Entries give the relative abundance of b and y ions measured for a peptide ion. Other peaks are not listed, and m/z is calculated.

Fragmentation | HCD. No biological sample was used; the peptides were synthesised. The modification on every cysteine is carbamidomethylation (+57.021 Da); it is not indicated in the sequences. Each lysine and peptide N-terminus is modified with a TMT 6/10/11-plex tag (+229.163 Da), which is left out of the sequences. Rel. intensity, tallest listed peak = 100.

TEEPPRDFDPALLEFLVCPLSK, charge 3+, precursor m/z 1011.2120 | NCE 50
331.218 [30] <b1>
376.276 [35] <y1>
460.260 [66] <b2>
463.308 [57] <y2>
470.258 [4] <b6²⁺>
527.772 [17] <b7²⁺>
576.392 [17] <y3>
589.303 [100] <b3>
601.306 [5] <b8²⁺>
658.820 [93] <b9²⁺>
673.445 [41] <y4>
686.356 [20] <b4>
707.346 [5] <b10²⁺>
742.865 [15] <b11²⁺>
799.407 [13] <b12²⁺>
833.475 [11] <y5>
855.949 [5] <b13²⁺>
920.470 [6] <b14²⁺>
932.544 [2] <y6>
939.510 [3] <b6>
1054.537 [5] <b7>
1201.605 [2] <b8>
1228.622 [1] <b19²⁺>
1316.632 [27] <b9>
1484.722 [3] <b11>

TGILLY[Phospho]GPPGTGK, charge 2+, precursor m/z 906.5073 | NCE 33
331.218 [31] <b1>
376.276 [25] <y1>
388.239 [31] <b2>
393.240 [4] <y6²⁺>
433.297 [35] <y2>
501.323 [100] <b3>
534.345 [16] <y3>
591.366 [9] <y4>
614.407 [84] <b4>
656.349 [2] <y10²⁺>
688.419 [24] <y5>
727.492 [54] <b5>
785.472 [61] <y6>
842.493 [68] <y7>
970.521 [36] <b6>
1027.543 [26] <b7>
1085.523 [23] <y8>
1124.595 [3] <b8>
1198.607 [21] <y9>
1278.670 [3] <b10>
1311.691 [22] <y10>
1379.717 [1] <b11>
1424.775 [3] <y11>
1436.739 [2] <b12>
1481.797 [6] <y12>

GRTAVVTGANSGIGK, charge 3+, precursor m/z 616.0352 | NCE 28
433.297 [6] <y2>
486.295 [1] <b8²⁺>
521.814 [2] <b9²⁺>
546.381 [1] <y3>
578.835 [4] <b10²⁺>
603.403 [3] <y4>
616.364 [100] <y11²⁺>
622.351 [3] <b11²⁺>
650.862 [3] <b12²⁺>
690.435 [2] <y5>
707.404 [2] <b13²⁺>

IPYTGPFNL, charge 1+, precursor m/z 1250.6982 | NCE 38
246.145 [7] <y2>
343.254 [100] <b1>
393.213 [2] <y3>
440.307 [11] <b2>
490.266 [11] <y4>
547.287 [5] <y5>
603.370 [16] <b3>
648.335 [2] <y6>
704.418 [9] <b4>
761.440 [5] <b5>
908.451 [4] <y8>